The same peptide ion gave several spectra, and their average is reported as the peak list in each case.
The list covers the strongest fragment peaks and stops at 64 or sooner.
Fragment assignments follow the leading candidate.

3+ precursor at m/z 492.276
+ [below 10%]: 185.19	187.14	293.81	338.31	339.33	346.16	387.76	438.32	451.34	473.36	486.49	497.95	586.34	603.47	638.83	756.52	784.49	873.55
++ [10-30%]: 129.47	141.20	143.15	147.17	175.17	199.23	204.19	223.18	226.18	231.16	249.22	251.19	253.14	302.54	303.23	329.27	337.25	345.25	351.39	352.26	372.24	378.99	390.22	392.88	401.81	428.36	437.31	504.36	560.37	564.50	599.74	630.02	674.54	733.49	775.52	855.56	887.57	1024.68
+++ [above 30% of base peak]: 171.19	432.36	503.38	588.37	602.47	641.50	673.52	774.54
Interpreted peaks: y5 503.38, y7 673.52, y8 774.54, y4 432.36, a2 171.19, y6 602.47, b5 588.37, y1 175.17, b7-H2O++ 392.88, a5 560.37, b7++ 401.81, b8++ 437.31, y5 M+1 504.36, b4++ 226.18, y8 M+1 775.52, b6++ 351.39, y10 1024.68, y7++ 337.25, y9 887.57, y3 345.25, y7 M+1 674.54, b8-H2O 855.56, b2 199.23, y12++ 638.83, b8 873.55, b4 451.34, y6 M+1 603.47, b7-H2O 784.49, y8++ 387.76
Shortlist:
#1 VVHDHLTAVASAVR (confidence 0.99)
Calculated mass: 1473.8052 Da
Intensity explained: 59%
Bond coverage: 10 of 13

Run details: The biological material was derived from Zea mays. Peptides were fragmented with HCD. Low-resolution MS/MS; allow 0.5 m/z on fragment masses.